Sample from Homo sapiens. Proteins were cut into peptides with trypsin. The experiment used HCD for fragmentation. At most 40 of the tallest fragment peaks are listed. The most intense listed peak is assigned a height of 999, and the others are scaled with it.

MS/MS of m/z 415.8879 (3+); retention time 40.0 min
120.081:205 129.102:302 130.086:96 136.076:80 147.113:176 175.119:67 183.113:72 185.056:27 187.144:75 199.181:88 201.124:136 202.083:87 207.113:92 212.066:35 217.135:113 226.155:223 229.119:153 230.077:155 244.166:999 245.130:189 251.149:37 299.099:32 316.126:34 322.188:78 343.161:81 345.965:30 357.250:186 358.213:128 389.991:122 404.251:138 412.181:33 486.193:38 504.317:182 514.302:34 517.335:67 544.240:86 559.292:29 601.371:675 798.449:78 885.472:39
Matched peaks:
mz,ion
244.166,y2+
601.371,y5+
129.102,y1-H2O+
226.155,y2-H2O+
120.081,Imm-F
245.130,PF internal
357.250,y3+
504.317,y4+
147.113,y1+
230.077,DN internal
229.119,b2+
201.124,a2+
358.213,PFL internal
217.135,PF-CO internal
130.086,y1-NH3+
202.083,NS internal
544.240,b5+
343.161,b3+
798.449,y7-H2O+
316.126,NSN internal
412.181,b4-H2O+
Proposed sequence: IDNSNTPFLPK
Chance of being right: 0.99
PTMs: none
Monoisotopic mass: 1244.6401 Da
Error: +1.4 ppm
Protein match: Exosome complex component 10 (EXOSC10, Q01780)
Precursor neutral mass: 1244.642 Da
Stretches of unproven order: I1-D2, S4-N5